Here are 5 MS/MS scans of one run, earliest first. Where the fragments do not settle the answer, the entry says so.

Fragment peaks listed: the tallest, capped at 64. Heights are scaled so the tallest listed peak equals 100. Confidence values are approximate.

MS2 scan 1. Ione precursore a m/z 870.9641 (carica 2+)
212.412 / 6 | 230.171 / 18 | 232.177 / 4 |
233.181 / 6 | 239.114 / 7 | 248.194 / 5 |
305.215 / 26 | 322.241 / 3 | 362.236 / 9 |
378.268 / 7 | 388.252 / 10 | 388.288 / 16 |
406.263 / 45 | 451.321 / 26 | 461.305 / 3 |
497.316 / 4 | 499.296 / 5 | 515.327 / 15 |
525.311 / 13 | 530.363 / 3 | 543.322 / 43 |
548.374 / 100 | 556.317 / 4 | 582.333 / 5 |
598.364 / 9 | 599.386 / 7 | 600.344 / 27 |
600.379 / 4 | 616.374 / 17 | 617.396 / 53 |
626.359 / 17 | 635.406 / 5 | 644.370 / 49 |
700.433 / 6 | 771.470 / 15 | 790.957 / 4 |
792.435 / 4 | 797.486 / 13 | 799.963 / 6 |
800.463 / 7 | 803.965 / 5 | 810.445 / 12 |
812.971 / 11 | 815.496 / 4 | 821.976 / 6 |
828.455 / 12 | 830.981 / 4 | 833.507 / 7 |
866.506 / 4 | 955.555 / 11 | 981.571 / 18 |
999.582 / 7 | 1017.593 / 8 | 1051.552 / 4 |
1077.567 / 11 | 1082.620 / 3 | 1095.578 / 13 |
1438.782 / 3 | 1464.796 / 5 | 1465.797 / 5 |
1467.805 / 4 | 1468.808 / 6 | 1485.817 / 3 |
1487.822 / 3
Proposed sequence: [+304.2071]-THTPS[+79.9663]PTSPK[+304.2071] (low, 50%); or [+304.2071]-THTPSPTS[+79.9663]PK[+304.2071] (very low, 25%); or [+304.2071]-THTPSPT[+79.9663]SPK[+304.2071] (very low, 20%)
The peaks do not settle the modification site.
Species: Mus musculus
Peak labels, assuming the first:
212.412 / 6 <unassigned> | 230.171 / 18 <unassigned> | 232.177 / 4 <unassigned> |
233.181 / 6 <unassigned> | 239.114 / 7 <int. HT> | 248.194 / 5 <unassigned> |
305.215 / 26 <whole tag> | 322.241 / 3 <unassigned> | 362.236 / 9 <unassigned> |
378.268 / 7 <a1> | 388.252 / 10 <unassigned> | 388.288 / 16 <unassigned> |
406.263 / 45 <b1> | 451.321 / 26 <y1> | 461.305 / 3 <unassigned> |
497.316 / 4 <unassigned> | 499.296 / 5 <unassigned> | 515.327 / 15 <a2> |
525.311 / 13 <b2-18> | 530.363 / 3 <y2-18> | 543.322 / 43 <b2> |
548.374 / 100 <y2> | 556.317 / 4 <unassigned> | 582.333 / 5 <unassigned> |
598.364 / 9 <unassigned> | 599.386 / 7 <unassigned> | 600.344 / 27 <unassigned> |
600.379 / 4 <unassigned> | 616.374 / 17 <a3> | 617.396 / 53 <y3-18> |
626.359 / 17 <b3-18> | 635.406 / 5 <y3> | 644.370 / 49 <b3> |
700.433 / 6 <unassigned> | 771.470 / 15 <unassigned> | 790.957 / 4 <unassigned> |
792.435 / 4 <unassigned> | 797.486 / 13 <unassigned> | 799.963 / 6 <unassigned> |
800.463 / 7 <unassigned> | 803.965 / 5 <unassigned> | 810.445 / 12 <b5-98> |
812.971 / 11 <unassigned> | 815.496 / 4 <y5-18> | 821.976 / 6 <prec-98(2+)> |
828.455 / 12 <unassigned> | 830.981 / 4 <unassigned> | 833.507 / 7 <y5> |
866.506 / 4 <unassigned> | 955.555 / 11 <unassigned> | 981.571 / 18 <unassigned> |
999.582 / 7 <y7-98> | 1017.593 / 8 <unassigned> | 1051.552 / 4 <unassigned> |
1077.567 / 11 <unassigned> | 1082.620 / 3 <unassigned> | 1095.578 / 13 <b8-98> |
1438.782 / 3 <unassigned> | 1464.796 / 5 <unassigned> | 1465.797 / 5 <unassigned> |
1467.805 / 4 <unassigned> | 1468.808 / 6 <unassigned> | 1485.817 / 3 <unassigned> |
1487.822 / 3 <unassigned>

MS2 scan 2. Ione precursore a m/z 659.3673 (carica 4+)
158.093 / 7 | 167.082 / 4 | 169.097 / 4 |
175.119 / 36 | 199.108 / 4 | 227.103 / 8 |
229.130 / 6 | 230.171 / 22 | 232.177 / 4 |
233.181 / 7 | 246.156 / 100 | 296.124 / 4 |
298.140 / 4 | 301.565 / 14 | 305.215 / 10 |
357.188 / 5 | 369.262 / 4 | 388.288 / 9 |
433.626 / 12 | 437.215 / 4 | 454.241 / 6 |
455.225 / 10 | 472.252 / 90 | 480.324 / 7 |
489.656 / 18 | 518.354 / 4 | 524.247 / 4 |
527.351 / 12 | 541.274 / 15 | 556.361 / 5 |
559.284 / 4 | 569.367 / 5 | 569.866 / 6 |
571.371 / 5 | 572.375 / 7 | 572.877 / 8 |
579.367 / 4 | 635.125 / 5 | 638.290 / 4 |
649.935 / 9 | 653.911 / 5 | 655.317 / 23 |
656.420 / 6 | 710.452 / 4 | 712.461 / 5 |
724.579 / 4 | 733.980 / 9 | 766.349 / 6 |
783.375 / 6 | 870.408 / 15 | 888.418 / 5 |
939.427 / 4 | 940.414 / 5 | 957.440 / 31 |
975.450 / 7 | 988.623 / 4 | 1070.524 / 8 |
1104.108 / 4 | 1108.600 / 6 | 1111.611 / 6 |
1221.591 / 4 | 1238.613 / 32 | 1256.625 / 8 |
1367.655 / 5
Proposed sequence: [+304.2071]-K[+304.2071]K[+304.2071]EPAISSQNS[+79.9663]PEAR (high, 99%)
Formula: C92[13C]21H192N25[15N]6O37P | Species: Mus musculus | Order taken from the database: K2-E3, P4-A5, S8-S11, P12-E13
Peak labels:
158.093 / 7 <y1-17> | 167.082 / 4 <unassigned> | 169.097 / 4 <int. PA> |
175.119 / 36 <y1> | 199.108 / 4 <int. EP-28> | 227.103 / 8 <int. EP> |
229.130 / 6 <y2-17> | 230.171 / 22 <unassigned> | 232.177 / 4 <unassigned> |
233.181 / 7 <unassigned> | 246.156 / 100 <y2> | 296.124 / 4 <unassigned> |
298.140 / 4 <int. EPA> | 301.565 / 14 <unassigned> | 305.215 / 10 <whole tag> |
357.188 / 5 <y3-18> | 369.262 / 4 <b1(2+)> | 388.288 / 9 <unassigned> |
433.626 / 12 <b3(3+)> | 437.215 / 4 <unassigned> | 454.241 / 6 <y4-18> |
455.225 / 10 <y4-17> | 472.252 / 90 <y4> | 480.324 / 7 <unassigned> |
489.656 / 18 <b5(3+)> | 518.354 / 4 <unassigned> | 524.247 / 4 <unassigned> |
527.351 / 12 <b6(3+)> | 541.274 / 15 <y5-98> | 556.361 / 5 <b7(3+)> |
559.284 / 4 <unassigned> | 569.367 / 5 <unassigned> | 569.866 / 6 <unassigned> |
571.371 / 5 <unassigned> | 572.375 / 7 <unassigned> | 572.877 / 8 <unassigned> |
579.367 / 4 <unassigned> | 635.125 / 5 <unassigned> | 638.290 / 4 <unassigned> |
649.935 / 9 <b3(2+)> | 653.911 / 5 <unassigned> | 655.317 / 23 <y6-98> |
656.420 / 6 <unassigned> | 710.452 / 4 <unassigned> | 712.461 / 5 <unassigned> |
724.579 / 4 <unassigned> | 733.980 / 9 <b5(2+)> | 766.349 / 6 <unassigned> |
783.375 / 6 <y7-98> | 870.408 / 15 <y8-98> | 888.418 / 5 <unassigned> |
939.427 / 4 <unassigned> | 940.414 / 5 <unassigned> | 957.440 / 31 <y9-98> |
975.450 / 7 <unassigned> | 988.623 / 4 <unassigned> | 1070.524 / 8 <y10-98> |
1104.108 / 4 <unassigned> | 1108.600 / 6 <unassigned> | 1111.611 / 6 <unassigned> |
1221.591 / 4 <unassigned> | 1238.613 / 32 <y12-98> | 1256.625 / 8 <unassigned> |
1367.655 / 5 <y13-98>

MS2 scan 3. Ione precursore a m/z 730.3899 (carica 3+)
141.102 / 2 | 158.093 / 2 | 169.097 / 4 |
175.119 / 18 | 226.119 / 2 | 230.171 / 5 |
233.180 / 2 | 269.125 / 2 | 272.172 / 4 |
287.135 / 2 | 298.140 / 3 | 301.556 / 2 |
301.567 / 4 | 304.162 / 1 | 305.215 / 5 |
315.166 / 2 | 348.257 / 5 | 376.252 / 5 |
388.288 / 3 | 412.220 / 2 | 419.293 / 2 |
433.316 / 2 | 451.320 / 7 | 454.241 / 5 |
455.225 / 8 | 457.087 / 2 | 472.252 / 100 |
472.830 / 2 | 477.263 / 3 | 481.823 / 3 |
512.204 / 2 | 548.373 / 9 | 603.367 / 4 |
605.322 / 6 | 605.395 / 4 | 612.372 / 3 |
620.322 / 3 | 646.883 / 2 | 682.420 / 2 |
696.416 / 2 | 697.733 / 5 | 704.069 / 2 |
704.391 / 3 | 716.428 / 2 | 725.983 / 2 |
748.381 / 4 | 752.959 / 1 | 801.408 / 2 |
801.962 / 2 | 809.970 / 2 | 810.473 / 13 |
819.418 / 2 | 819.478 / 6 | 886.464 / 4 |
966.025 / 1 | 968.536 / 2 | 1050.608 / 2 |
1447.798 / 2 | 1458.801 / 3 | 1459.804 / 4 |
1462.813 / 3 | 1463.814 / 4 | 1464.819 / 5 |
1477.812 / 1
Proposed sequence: [+304.2071]-RK[+304.2071]S[+79.9663]QDSVLDPAER (high, 98%)
Formula: C77[13C]14H156N23[15N]4O32P | Species: Mus musculus | Order taken from the database: R1-D5, S6-D9, P10-A11
Peak labels:
141.102 / 2 <int. PA-28> | 158.093 / 2 <y1-17> | 169.097 / 4 <int. PA> |
175.119 / 18 <y1> | 226.119 / 2 <unassigned> | 230.171 / 5 <unassigned> |
233.180 / 2 <unassigned> | 269.125 / 2 <unassigned> | 272.172 / 4 <unassigned> |
287.135 / 2 <y2-17> | 298.140 / 3 <int. PAE> | 301.556 / 2 <unassigned> |
301.567 / 4 <unassigned> | 304.162 / 1 <y2> | 305.215 / 5 <whole tag> |
315.166 / 2 <unassigned> | 348.257 / 5 <unassigned> | 376.252 / 5 <unassigned> |
388.288 / 3 <unassigned> | 412.220 / 2 <unassigned> | 419.293 / 2 <unassigned> |
433.316 / 2 <a1> | 451.320 / 7 <unassigned> | 454.241 / 5 <y4-18> |
455.225 / 8 <y4-17> | 457.087 / 2 <unassigned> | 472.252 / 100 <y4> |
472.830 / 2 <unassigned> | 477.263 / 3 <unassigned> | 481.823 / 3 <b3-98(2+)> |
512.204 / 2 <unassigned> | 548.373 / 9 <unassigned> | 603.367 / 4 <b5-98(2+)> |
605.322 / 6 <unassigned> | 605.395 / 4 <unassigned> | 612.372 / 3 <unassigned> |
620.322 / 3 <unassigned> | 646.883 / 2 <b6-98(2+)> | 682.420 / 2 <unassigned> |
696.416 / 2 <b7-98(2+)> | 697.733 / 5 <prec-98(3+)> | 704.069 / 2 <unassigned> |
704.391 / 3 <unassigned> | 716.428 / 2 <unassigned> | 725.983 / 2 <unassigned> |
748.381 / 4 <unassigned> | 752.959 / 1 <b8-98(2+)> | 801.408 / 2 <unassigned> |
801.962 / 2 <unassigned> | 809.970 / 2 <unassigned> | 810.473 / 13 <b9-98(2+)> |
819.418 / 2 <unassigned> | 819.478 / 6 <unassigned> | 886.464 / 4 <y8> |
966.025 / 1 <unassigned> | 968.536 / 2 <unassigned> | 1050.608 / 2 <unassigned> |
1447.798 / 2 <unassigned> | 1458.801 / 3 <unassigned> | 1459.804 / 4 <unassigned> |
1462.813 / 3 <unassigned> | 1463.814 / 4 <unassigned> | 1464.819 / 5 <unassigned> |
1477.812 / 1 <unassigned>

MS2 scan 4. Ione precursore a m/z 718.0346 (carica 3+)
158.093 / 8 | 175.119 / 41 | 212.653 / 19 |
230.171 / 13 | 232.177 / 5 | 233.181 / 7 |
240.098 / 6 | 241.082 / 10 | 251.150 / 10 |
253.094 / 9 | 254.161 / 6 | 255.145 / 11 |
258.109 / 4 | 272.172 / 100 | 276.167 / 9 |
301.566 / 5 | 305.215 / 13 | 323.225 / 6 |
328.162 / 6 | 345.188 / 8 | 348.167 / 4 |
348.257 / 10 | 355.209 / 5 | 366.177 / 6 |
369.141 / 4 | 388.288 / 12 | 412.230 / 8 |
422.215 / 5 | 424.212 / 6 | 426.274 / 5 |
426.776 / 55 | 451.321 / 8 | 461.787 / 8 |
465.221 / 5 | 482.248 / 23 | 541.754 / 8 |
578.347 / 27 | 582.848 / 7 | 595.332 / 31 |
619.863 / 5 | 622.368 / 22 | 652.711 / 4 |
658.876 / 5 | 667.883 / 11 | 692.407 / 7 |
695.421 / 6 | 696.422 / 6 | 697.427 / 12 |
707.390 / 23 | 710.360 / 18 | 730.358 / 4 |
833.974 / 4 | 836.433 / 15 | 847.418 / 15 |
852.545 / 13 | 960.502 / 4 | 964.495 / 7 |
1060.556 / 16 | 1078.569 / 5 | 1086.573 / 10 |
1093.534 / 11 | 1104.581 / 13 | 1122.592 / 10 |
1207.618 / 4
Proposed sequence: [+304.2071]-K[+304.2071]DPSQTS[+79.9663]PLGT[+79.9663]PR (medium, 80%); or [+304.2071]-K[+304.2071]DPSQT[+79.9663]SPLGT[+79.9663]PR (very low, 5%)
The peaks do not settle the modification site.
Species: Mus musculus
Peak labels, assuming the first:
158.093 / 8 <y1-17> | 175.119 / 41 <y1> | 212.653 / 19 <unassigned> |
230.171 / 13 <unassigned> | 232.177 / 5 <unassigned> | 233.181 / 7 <unassigned> |
240.098 / 6 <unassigned> | 241.082 / 10 <unassigned> | 251.150 / 10 <unassigned> |
253.094 / 9 <unassigned> | 254.161 / 6 <y2-18> | 255.145 / 11 <y2-17> |
258.109 / 4 <unassigned> | 272.172 / 100 <y2> | 276.167 / 9 <unassigned> |
301.566 / 5 <unassigned> | 305.215 / 13 <whole tag> | 323.225 / 6 <unassigned> |
328.162 / 6 <unassigned> | 345.188 / 8 <unassigned> | 348.167 / 4 <unassigned> |
348.257 / 10 <unassigned> | 355.209 / 5 <y3-98> | 366.177 / 6 <unassigned> |
369.141 / 4 <unassigned> | 388.288 / 12 <unassigned> | 412.230 / 8 <y4-98> |
422.215 / 5 <unassigned> | 424.212 / 6 <unassigned> | 426.274 / 5 <unassigned> |
426.776 / 55 <b2(2+)> | 451.321 / 8 <unassigned> | 461.787 / 8 <unassigned> |
465.221 / 5 <unassigned> | 482.248 / 23 <unassigned> | 541.754 / 8 <unassigned> |
578.347 / 27 <unassigned> | 582.848 / 7 <b5(2+)> | 595.332 / 31 <unassigned> |
619.863 / 5 <unassigned> | 622.368 / 22 <y6-98> | 652.711 / 4 <unassigned> |
658.876 / 5 <unassigned> | 667.883 / 11 <b7-98(2+)> | 692.407 / 7 <unassigned> |
695.421 / 6 <unassigned> | 696.422 / 6 <unassigned> | 697.427 / 12 <unassigned> |
707.390 / 23 <unassigned> | 710.360 / 18 <unassigned> | 730.358 / 4 <unassigned> |
833.974 / 4 <unassigned> | 836.433 / 15 <unassigned> | 847.418 / 15 <unassigned> |
852.545 / 13 <b2> | 960.502 / 4 <unassigned> | 964.495 / 7 <unassigned> |
1060.556 / 16 <unassigned> | 1078.569 / 5 <unassigned> | 1086.573 / 10 <unassigned> |
1093.534 / 11 <unassigned> | 1104.581 / 13 <unassigned> | 1122.592 / 10 <unassigned> |
1207.618 / 4 <unassigned>

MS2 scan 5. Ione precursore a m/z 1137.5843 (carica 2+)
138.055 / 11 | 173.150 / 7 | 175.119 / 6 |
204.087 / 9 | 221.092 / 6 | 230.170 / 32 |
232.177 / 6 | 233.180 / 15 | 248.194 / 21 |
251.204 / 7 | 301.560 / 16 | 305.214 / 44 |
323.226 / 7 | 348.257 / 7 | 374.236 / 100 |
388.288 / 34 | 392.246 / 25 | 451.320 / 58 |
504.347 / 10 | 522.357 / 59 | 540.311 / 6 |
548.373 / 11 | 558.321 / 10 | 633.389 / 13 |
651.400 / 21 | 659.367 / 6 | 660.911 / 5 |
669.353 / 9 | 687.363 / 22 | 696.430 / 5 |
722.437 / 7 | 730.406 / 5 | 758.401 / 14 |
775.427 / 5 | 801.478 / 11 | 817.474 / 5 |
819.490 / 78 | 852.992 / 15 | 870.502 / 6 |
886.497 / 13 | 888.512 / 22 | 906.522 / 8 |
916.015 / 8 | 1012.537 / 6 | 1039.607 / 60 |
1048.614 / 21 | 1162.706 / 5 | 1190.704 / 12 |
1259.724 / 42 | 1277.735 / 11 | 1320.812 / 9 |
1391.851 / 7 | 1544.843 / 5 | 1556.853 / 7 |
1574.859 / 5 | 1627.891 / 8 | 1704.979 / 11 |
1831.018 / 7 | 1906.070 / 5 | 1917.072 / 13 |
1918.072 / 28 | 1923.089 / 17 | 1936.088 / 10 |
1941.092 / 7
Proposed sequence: [+304.2071]-S[+79.9663]PSEAK[+304.2071]S[+79.9663]PAEAK[+304.2071] (high, 98%)
Formula: C74[13C]21H161N17[15N]6O35P2 | Species: Mus musculus | Order taken from the database: S1-S7
Peak labels:
138.055 / 11 <unassigned> | 173.150 / 7 <unassigned> | 175.119 / 6 <unassigned> |
204.087 / 9 <unassigned> | 221.092 / 6 <unassigned> | 230.170 / 32 <unassigned> |
232.177 / 6 <unassigned> | 233.180 / 15 <unassigned> | 248.194 / 21 <unassigned> |
251.204 / 7 <unassigned> | 301.560 / 16 <unassigned> | 305.214 / 44 <whole tag> |
323.226 / 7 <unassigned> | 348.257 / 7 <unassigned> | 374.236 / 100 <unassigned> |
388.288 / 34 <unassigned> | 392.246 / 25 <unassigned> | 451.320 / 58 <y1> |
504.347 / 10 <y2-18> | 522.357 / 59 <y2> | 540.311 / 6 <unassigned> |
548.373 / 11 <unassigned> | 558.321 / 10 <b3-98> | 633.389 / 13 <y3-18> |
651.400 / 21 <y3> | 659.367 / 6 <unassigned> | 660.911 / 5 <y7-98(2+)> |
669.353 / 9 <unassigned> | 687.363 / 22 <b4-98> | 696.430 / 5 <y8-98(2+)> |
722.437 / 7 <y4> | 730.406 / 5 <unassigned> | 758.401 / 14 <b5-98> |
775.427 / 5 <unassigned> | 801.478 / 11 <y5-18> | 817.474 / 5 <int. PSEAK[+304.2071]> |
819.490 / 78 <y5> | 852.992 / 15 <y11-98(2+)> | 870.502 / 6 <unassigned> |
886.497 / 13 <unassigned> | 888.512 / 22 <y6-98> | 906.522 / 8 <unassigned> |
916.015 / 8 <unassigned> | 1012.537 / 6 <unassigned> | 1039.607 / 60 <unassigned> |
1048.614 / 21 <unassigned> | 1162.706 / 5 <unassigned> | 1190.704 / 12 <b6-98> |
1259.724 / 42 <unassigned> | 1277.735 / 11 <unassigned> | 1320.812 / 9 <y7-98> |
1391.851 / 7 <y8-98> | 1544.843 / 5 <unassigned> | 1556.853 / 7 <unassigned> |
1574.859 / 5 <unassigned> | 1627.891 / 8 <unassigned> | 1704.979 / 11 <y11-98> |
1831.018 / 7 <unassigned> | 1906.070 / 5 <unassigned> | 1917.072 / 13 <unassigned> |
1918.072 / 28 <unassigned> | 1923.089 / 17 <unassigned> | 1936.088 / 10 <unassigned> |
1941.092 / 7 <unassigned>

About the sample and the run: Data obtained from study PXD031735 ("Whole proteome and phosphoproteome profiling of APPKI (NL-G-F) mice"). Material from Mus musculus was analysed. The sample: material: brain. Digestion: trypsin. Peptides were fragmented with HCD and the spectra were recorded on Q Exactive HF.